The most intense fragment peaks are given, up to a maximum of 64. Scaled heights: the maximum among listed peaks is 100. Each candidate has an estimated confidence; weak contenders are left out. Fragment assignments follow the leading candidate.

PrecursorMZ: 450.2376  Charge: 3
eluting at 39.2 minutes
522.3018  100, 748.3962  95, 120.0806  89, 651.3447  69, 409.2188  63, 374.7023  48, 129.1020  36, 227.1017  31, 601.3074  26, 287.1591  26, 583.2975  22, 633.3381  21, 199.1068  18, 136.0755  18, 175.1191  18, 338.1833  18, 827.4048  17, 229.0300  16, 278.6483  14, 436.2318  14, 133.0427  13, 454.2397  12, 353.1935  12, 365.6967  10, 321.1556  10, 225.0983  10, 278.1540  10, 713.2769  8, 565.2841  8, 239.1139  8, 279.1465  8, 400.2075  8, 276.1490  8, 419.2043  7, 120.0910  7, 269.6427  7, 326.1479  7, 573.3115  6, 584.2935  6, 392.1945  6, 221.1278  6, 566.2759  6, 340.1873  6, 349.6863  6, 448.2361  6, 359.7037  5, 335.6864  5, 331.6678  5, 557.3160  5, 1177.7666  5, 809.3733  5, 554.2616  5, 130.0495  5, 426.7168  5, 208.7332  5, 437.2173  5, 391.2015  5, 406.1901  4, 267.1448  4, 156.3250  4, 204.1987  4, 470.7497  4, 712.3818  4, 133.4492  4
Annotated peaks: 175.12 (y(1) +R), 338.18 (y(2) +Y), 409.22 (y(3) +A), 522.30 (y(4) +L), 651.34 (y(5) +E), 748.40 (y(6) +P), 374.70 (y(6)^2), 448.24 (y(7)^2 +F), 353.19 (b(3) +KSH), 454.24 (b(4) +T), 601.31 (b(5) +F), 349.69 (b(6)^2 +P), 827.40 (b(7) +E), 470.75 (b(8)^2 +L), 321.16 (y(2)-NH3), 392.19 (y(3)-NH3), 633.34 (y(5)-H2O), 365.70 (y(6)-H2O^2), 199.11 (b(2)-NH3), 436.23 (b(4)-H2O), 437.22 (b(4)-NH3), 583.30 (b(5)-H2O), 573.31 (a(5)), 225.10 (int SH), 227.10 (int PE), 239.11 (int HT), 326.15 (int SHT), 340.19 (int PEL), 120.08 (F immonium), 136.08 (Y immonium)
Assignment: KSHTFPELAYR
Probability correct: 99%
Other possibilities: none found
Precursor mass error: -1.9 ppm | Bonds covered: 8 of 10 | Species: Homo sapiens

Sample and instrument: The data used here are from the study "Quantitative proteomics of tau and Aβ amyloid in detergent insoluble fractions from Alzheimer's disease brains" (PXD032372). The analysed material came from Homo sapiens. Conditions of this sample: material: frontal cortex; clinical group: Alzheimer's disease. The proteins underwent Lys-N digestion. Fragmentation was carried out by HCD, with Orbitrap Eclipse as the instrument.